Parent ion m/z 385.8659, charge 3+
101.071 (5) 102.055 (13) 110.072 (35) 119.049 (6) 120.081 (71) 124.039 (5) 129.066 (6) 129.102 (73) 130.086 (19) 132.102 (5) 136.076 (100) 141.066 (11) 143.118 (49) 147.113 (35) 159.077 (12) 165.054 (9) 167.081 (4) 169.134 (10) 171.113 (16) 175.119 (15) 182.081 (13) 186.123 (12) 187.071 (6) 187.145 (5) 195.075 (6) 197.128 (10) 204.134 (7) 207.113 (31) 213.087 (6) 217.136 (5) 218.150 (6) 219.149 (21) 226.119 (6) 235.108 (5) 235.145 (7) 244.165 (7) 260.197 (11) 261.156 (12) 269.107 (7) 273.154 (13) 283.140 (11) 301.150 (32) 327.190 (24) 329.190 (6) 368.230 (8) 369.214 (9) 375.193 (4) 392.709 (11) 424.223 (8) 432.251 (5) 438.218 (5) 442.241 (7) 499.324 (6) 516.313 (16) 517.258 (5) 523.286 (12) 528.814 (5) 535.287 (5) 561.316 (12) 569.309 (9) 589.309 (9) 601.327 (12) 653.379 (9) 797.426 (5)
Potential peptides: {"EEIMHGLQAK": "99%"}
PTMs: none; Formula: C49H82N14O16S; Mass error: +0.4 ppm; Bonds covered: 5 of 9; Residues the ladder does not order: E1-I3, G6-Q8
Labelled peaks:
101.071 (5) [imm Q] 102.055 (13) [a1] 110.072 (35) [imm H] 119.049 (6) [?] 120.081 (71) [?] 124.039 (5) [?] 129.066 (6) [?] 129.102 (73) [y1-H2O] 130.086 (19) [y1-NH3] 132.102 (5) [?] 136.076 (100) [?] 141.066 (11) [?] 143.118 (49) [?] 147.113 (35) [y1] 159.077 (12) [?] 165.054 (9) [?] 167.081 (4) [?] 169.134 (10) [?] 171.113 (16) [?] 175.119 (15) [?] 182.081 (13) [?] 186.123 (12) [?] 187.071 (6) [?] 187.145 (5) [?] 195.075 (6) [?] 197.128 (10) [?] 204.134 (7) [?] 207.113 (31) [?] 213.087 (6) [?] 217.136 (5) [?] 218.150 (6) [y2] 219.149 (21) [?] 226.119 (6) [?] 235.108 (5) [?] 235.145 (7) [?] 244.165 (7) [?] 260.197 (11) [?] 261.156 (12) [?] 269.107 (7) [?] 273.154 (13) [?] 283.140 (11) [?] 301.150 (32) [?] 327.190 (24) [y6++] 329.190 (6) [?] 368.230 (8) [?] 369.214 (9) [?] 375.193 (4) [?] 392.709 (11) [y7++] 424.223 (8) [?] 432.251 (5) [?] 438.218 (5) [?] 442.241 (7) [?] 499.324 (6) [?] 516.313 (16) [y5] 517.258 (5) [?] 523.286 (12) [?] 528.814 (5) [?] 535.287 (5) [?] 561.316 (12) [?] 569.309 (9) [?] 589.309 (9) [?] 601.327 (12) [?] 653.379 (9) [y6] 797.426 (5) [?]

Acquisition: Protein cleavage by trypsin. Fragmentation mode: HCD.